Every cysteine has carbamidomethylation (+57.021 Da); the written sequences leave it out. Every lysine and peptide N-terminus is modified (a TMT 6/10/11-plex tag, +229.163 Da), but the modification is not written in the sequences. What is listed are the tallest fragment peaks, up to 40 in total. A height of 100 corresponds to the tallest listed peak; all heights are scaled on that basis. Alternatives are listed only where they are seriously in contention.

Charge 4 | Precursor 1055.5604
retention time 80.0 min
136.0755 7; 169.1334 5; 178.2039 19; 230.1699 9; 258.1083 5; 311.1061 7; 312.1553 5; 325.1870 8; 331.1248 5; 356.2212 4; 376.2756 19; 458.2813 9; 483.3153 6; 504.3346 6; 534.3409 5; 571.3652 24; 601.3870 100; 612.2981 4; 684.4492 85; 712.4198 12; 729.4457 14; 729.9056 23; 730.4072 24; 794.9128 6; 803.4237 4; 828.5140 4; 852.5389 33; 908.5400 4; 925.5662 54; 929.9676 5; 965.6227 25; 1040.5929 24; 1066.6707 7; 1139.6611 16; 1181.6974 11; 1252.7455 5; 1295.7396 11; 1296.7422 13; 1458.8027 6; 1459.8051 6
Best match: VELLPALTDNYM[Oxidation]YLIIDEDTQEAAIVDPVQPQK (confident, 99%)
Elemental formula: C184[13C]8H306N40[15N]2O61S
Monoisotopic mass: 4218.2063 Da
Matched intensity: 84%
Cleavages seen: 18 of 32
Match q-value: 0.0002
Source protein: Hydroxyacylglutathione hydrolase, mitochondrial (Hagh, Q99KB8)
Location: 52-84
Protein's organism: Mus musculus
Measured neutral mass: 4218.212 Da
Peaks accounted for:
376.2756 y1
504.3346 y2
601.3870 y3
729.4457 y4
828.5140 y5
925.5662 y6
1040.5929 y7
1139.6611 y8
1252.7455 y9
458.2813 b2
571.3652 b3
684.4492 b4
852.5389 b6
965.6227 b7
1066.6707 b8
1181.6974 b9
1295.7396 b10
1458.8027 b11
712.4198 y4-NH3
908.5400 y6-NH3
258.1083 QE internal
311.1061 YM[Oxidation] internal
312.1553 VDP internal
325.1870 PVQ internal
331.1248 TDN internal
612.2981 PALTDN internal
136.0755 immonium Y
230.1699 whole tag
1296.7422 b10+i
1459.8051 b11+i

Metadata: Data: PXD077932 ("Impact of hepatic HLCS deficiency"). Taxon: Mus musculus. The sample: run type: fraction series; material: liver; genotype: Hlcs floxed; time: 24 h fasted; tmt mix: eGFP-injected control and iCre-injected Hlcs liver knockout; fraction: 5. The protease here was trypsin. For these measurements the instrument was Orbitrap Fusion Lumos and fragmentation was done by HCD.